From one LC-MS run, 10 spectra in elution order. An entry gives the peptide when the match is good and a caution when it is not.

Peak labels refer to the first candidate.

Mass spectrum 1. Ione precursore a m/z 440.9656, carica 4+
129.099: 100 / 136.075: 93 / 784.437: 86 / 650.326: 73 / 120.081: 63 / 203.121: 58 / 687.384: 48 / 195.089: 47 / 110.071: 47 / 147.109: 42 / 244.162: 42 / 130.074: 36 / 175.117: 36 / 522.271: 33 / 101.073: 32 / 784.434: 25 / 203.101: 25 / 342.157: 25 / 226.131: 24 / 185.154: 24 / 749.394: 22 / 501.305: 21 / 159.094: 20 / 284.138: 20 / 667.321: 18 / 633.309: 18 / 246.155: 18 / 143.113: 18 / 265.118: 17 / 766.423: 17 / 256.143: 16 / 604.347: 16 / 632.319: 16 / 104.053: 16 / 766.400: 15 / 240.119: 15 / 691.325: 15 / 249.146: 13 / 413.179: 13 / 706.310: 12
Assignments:
- y2 +PK, 244.162
- y4 +EK, 501.305
- y5 +W, 687.384
- y6 +P, 784.434
- b2 +GH, 195.089
- b3 +F, 342.157
- y6-H2O, 766.423
- imm(H), 110.071
- imm(F), 120.081
- imm(Y), 136.075
- imm(W), 159.094
Possible peptides:
1. GHFTNQEYPWEKPK	fairly confident, 90%
Elemental formula: C82H113N21O23
Monoisotopic mass: 1759.8318 Da
Backbone bonds with an ion: 6 of 13
Measured neutral mass: 1759.833 Da
Peptide ends: one end was not made by the enzyme

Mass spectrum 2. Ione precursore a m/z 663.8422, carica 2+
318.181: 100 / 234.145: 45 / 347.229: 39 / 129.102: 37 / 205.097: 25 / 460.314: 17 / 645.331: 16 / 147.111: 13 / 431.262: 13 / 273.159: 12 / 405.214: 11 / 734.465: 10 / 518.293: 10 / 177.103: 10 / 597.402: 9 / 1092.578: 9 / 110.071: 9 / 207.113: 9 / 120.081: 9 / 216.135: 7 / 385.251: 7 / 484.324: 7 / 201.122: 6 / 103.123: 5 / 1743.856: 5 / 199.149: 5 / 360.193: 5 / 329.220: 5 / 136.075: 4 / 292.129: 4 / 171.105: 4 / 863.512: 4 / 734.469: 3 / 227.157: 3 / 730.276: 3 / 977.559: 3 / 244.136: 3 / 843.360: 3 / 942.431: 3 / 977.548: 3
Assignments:
- y3 +LPR, 385.251
- y4 +V, 484.324
- y5 +L, 597.402
- y6 +H, 734.469
- y7 +E, 863.512
- y8 +N, 977.548
- y9 +D, 1092.578
- b6, 730.276
- b7 +L, 843.360
- b8 +V, 942.431
- a2, 207.113
- imm(H), 110.071
- imm(F), 120.081
Possible peptides:
1. SFDNEHLVLPR	confident, 98%
Elemental formula: C59H91N17O18
Monoisotopic mass: 1325.6728 Da
Backbone bonds with an ion: 7 of 10
Measured neutral mass: 1325.670 Da
Peptide ends: one end was not made by the enzyme

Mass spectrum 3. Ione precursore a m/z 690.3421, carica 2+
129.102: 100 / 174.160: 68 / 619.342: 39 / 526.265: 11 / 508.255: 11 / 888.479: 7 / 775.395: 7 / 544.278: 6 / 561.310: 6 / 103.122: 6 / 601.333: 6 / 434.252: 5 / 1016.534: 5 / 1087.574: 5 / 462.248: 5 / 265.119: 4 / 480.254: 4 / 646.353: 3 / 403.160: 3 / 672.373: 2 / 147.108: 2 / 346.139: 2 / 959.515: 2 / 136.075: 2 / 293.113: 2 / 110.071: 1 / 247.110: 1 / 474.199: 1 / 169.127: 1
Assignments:
- y6, 646.353
- y7 +E, 775.395
- y8 +I, 888.479
- y9 +A, 959.515
- y10 +G, 1016.534
- y11 +A, 1087.574
- b2 +EY, 293.113
- b3-H2O, 346.139
- b4-H2O, 403.160
- b5-H2O, 474.199
- a2, 265.119
- imm(Y), 136.075
Possible peptides:
1. EYAGAIETLDAAR	fairly confident, 90%
Elemental formula: C59H94N16O22
Monoisotopic mass: 1378.6729 Da
Backbone bonds with an ion: 6 of 12
Measured neutral mass: 1378.670 Da

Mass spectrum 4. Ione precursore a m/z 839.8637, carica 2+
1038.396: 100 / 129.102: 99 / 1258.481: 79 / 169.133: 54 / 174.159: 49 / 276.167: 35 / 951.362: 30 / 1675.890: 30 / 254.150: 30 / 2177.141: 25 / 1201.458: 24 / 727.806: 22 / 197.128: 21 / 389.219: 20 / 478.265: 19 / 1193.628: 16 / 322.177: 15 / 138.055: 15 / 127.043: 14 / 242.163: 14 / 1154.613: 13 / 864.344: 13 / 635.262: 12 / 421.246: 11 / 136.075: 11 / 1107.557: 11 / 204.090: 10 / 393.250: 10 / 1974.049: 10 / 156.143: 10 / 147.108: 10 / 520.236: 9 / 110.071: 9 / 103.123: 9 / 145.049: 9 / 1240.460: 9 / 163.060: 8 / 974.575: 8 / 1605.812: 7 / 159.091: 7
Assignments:
- y2 +TR, 276.167
- y4 +ED, 520.236
- y5 +D, 635.262
- y7 +ND, 864.344
- y8 +S, 951.362
- y9 +S, 1038.396
- y10 +Y, 1201.458
- y11 +G, 1258.481
- y13^2 +PV, 727.806
- b3 +Q[Ammonia-loss]IP, 322.177
- b4 +V, 421.246
- b5 +G, 478.265
- y11-H2O, 1240.460
- a2, 197.128
- a4, 393.250
- int. PVG, 254.150
- imm(Y), 136.075
Possible peptides:
1. Q[Ammonia-loss]IPVGYSSNDDEDTR	leaning, 75%
Measured neutral mass: 1677.713 Da

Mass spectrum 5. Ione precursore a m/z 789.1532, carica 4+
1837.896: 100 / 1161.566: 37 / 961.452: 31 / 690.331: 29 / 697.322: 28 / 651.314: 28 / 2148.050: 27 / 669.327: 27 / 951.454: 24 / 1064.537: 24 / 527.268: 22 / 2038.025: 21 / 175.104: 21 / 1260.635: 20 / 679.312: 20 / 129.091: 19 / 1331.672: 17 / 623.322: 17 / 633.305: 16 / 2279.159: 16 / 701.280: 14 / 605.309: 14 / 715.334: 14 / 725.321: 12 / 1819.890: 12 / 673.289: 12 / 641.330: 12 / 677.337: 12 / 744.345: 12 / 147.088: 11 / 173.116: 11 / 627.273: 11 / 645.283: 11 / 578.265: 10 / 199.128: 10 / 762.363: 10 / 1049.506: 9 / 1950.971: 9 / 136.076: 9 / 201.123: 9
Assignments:
- y5, 527.268
- y6 +Y, 690.331
- y9 +GDV, 961.452
- y11 +SI, 1161.566
- y12 +V, 1260.635
- y13 +A, 1331.672
- y18, 1837.896
- y19 +L, 1950.971
- y20 +S, 2038.025
- y22 +LQ, 2279.159
- b9, 762.363
- y18-H2O, 1819.890
- y21-H2O, 2148.050
- b8-H2O, 645.283
- int. SL, 201.123
- int. PQGSHA, 578.265
- imm(Y), 136.076
Possible peptides:
1. SSGSATTAVILQSLPQGSHAVSIGDVYGGTHR	fairly confident, 90%
Elemental formula: C134H217N41O47
Monoisotopic mass: 3152.5851 Da
Backbone bonds with an ion: 11 of 31
Measured neutral mass: 3152.584 Da
Peptide ends: one end was not made by the enzyme

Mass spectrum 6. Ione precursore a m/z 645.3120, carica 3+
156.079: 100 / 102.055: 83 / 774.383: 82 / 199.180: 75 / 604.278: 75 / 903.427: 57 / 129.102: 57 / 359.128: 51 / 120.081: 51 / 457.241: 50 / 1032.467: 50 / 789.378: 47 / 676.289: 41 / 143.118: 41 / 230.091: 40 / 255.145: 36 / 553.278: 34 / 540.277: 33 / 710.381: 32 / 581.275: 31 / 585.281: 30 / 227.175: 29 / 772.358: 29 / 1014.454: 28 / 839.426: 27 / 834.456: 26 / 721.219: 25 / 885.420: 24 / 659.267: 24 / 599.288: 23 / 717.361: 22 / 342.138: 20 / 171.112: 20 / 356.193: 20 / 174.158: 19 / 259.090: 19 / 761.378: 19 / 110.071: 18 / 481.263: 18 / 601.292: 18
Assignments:
- y1 +H, 156.079
- y2 +V, 255.145
- y3 +T, 356.193
- y4 +T, 457.241
- y5 +M[Oxidation], 604.278
- y6 +L, 717.361
- y7 +G, 774.383
- y8 +E, 903.427
- y9 +E, 1032.467
- b2 +II, 227.175
- b7, 789.378
- y5-CH4SO, 540.277
- y7-CH4SO, 710.381
- y8-CH4SO, 839.426
- y9-H2O, 1014.454
- b7-NH3, 772.358
- a2, 199.180
- a7, 761.378
- int. GI-CO, 143.118
- int. GI, 171.112
- int. EE, 259.090
- imm(E), 102.055
- imm(H), 110.071
- imm(F), 120.081
Possible peptides:
1. IINDEFGIEEGLM[Oxidation]TTVH	confident, 99%
Elemental formula: C84H132N20O30S
Monoisotopic mass: 1932.9139 Da
Backbone bonds with an ion: 11 of 16
Measured neutral mass: 1932.914 Da
Peptide ends: one end was not made by the enzyme

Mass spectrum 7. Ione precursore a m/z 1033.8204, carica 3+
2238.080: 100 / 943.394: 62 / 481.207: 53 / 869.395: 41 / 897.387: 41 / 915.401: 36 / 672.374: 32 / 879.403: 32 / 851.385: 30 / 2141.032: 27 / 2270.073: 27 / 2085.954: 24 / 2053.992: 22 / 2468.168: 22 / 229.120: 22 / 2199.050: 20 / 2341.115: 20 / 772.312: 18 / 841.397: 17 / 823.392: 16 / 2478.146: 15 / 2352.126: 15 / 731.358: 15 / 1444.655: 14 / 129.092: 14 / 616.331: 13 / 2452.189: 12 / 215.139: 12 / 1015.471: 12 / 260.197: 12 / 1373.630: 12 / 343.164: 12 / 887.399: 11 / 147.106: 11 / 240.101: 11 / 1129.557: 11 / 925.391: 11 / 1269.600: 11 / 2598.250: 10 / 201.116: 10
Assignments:
- y6, 672.374
- y10, 1129.557
- y12 +ED, 1373.630
- y13 +A, 1444.655
- y16^2 +AEL, 879.403
- y20, 2085.954
- y21 +I, 2199.050
- y22 +A, 2270.073
- y23 +A, 2341.115
- y25 +EQ, 2598.250
- b12, 1269.600
- y24-NH3, 2452.189
- a2, 215.139
- int. AAAE, 343.164
Possible peptides:
1. ELEQEQAAIADAAAELAEDAEEQPADNKK selected as M+2	fairly confident, 90%
Elemental formula: C128H205N35O54
Monoisotopic mass: 3096.4371 Da
Backbone bonds with an ion: 11 of 28
Measured neutral mass: 3098.439 Da (M+2 peak)

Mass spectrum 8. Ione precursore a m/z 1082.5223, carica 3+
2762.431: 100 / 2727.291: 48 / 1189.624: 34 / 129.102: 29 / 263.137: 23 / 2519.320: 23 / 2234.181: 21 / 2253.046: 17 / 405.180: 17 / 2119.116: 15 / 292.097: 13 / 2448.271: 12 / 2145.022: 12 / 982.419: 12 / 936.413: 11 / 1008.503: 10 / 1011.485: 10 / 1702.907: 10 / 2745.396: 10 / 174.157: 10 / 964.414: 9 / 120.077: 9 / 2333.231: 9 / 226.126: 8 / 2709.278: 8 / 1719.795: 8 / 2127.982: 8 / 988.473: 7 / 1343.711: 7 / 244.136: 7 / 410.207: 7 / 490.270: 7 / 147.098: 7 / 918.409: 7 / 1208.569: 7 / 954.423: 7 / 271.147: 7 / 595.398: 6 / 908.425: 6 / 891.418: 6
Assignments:
- y7, 891.418
- y8 +P, 988.473
- y14, 1719.795
- y19, 2253.046
- y20^2 +Y, 1208.569
- y23 +PTL, 2727.291
- b3 +GSM[Oxidation], 292.097
- b4 +L, 405.180
- y23-H2O, 2709.278
Possible peptides:
1. GSM[Oxidation]LIPTLYPALHDPEVYENPDDFIPER selected as M+1	fairly confident, 90%
Elemental formula: C147H218N34O47S
Monoisotopic mass: 3243.5434 Da
Backbone bonds with an ion: 8 of 27
Measured neutral mass: 3244.545 Da (M+1 peak)

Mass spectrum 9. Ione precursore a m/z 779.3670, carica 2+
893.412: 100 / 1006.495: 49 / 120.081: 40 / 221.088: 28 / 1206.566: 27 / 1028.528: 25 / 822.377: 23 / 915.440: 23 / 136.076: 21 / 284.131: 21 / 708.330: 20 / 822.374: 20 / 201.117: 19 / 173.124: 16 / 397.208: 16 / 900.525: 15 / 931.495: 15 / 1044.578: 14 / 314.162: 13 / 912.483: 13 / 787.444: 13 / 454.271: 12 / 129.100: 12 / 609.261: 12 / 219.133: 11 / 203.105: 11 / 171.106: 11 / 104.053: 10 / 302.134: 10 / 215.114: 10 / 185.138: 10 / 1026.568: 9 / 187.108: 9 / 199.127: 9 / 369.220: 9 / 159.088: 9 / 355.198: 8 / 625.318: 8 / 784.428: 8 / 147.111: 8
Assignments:
- b6, 609.261
- b7 +V, 708.330
- b8 +N, 822.374
- b9 +A, 893.412
- b10 +I, 1006.495
- b12-H2O, 1206.566
- imm(M), 104.053
Possible peptides:
1. AHN[Deamidated]GDIVNAIMSLSD	tentative, 60%
Measured neutral mass: 1556.719 Da

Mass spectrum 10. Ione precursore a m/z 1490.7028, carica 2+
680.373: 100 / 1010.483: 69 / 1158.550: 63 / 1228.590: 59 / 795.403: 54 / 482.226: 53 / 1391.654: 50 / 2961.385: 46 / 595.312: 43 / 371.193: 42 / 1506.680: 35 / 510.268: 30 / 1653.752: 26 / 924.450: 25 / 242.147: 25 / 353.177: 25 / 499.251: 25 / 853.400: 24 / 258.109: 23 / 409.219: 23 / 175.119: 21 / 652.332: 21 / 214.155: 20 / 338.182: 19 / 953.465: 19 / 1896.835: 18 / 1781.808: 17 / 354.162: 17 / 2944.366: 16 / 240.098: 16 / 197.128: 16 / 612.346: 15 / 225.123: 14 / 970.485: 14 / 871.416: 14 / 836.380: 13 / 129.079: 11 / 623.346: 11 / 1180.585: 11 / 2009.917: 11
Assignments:
- y1 +R, 175.119
- y2 +Y, 338.182
- y3 +A, 409.219
- y4 +T, 510.268
- y5 +L, 623.346
- y6 +G, 680.373
- y9 +SEN, 1010.483
- y11 +AF, 1228.590
- y12 +Y, 1391.654
- y13 +D, 1506.680
- y14 +F, 1653.752
- y15 +Q, 1781.808
- y16 +D, 1896.835
- y17 +L, 2009.917
- b2 +QL, 242.147
- b3 +E, 371.193
- b4 +Q, 499.251
- b8, 871.416
- b9 +V, 970.485
- b2-NH3, 225.123
- b3-H2O, 353.177
- b3-NH3, 354.162
- b4-NH3, 482.226
- b5-NH3, 595.312
- b6-NH3, 652.332
- b8-H2O, 853.400
- b9-NH3, 953.465
- b11-H2O, 1180.585
- a2, 214.155
- int. EQ-H2O, 240.098
- int. EQ, 258.109
Possible peptides:
1. QLEQLGSDVLDQFDYAFSENGLTAYR selected as M+1	confident, 99%
Elemental formula: C132H195N33O46
Monoisotopic mass: 2978.3934 Da
Backbone bonds with an ion: 18 of 25
Measured neutral mass: 2979.391 Da (M+1 peak)

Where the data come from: Digestion protease: trypsin.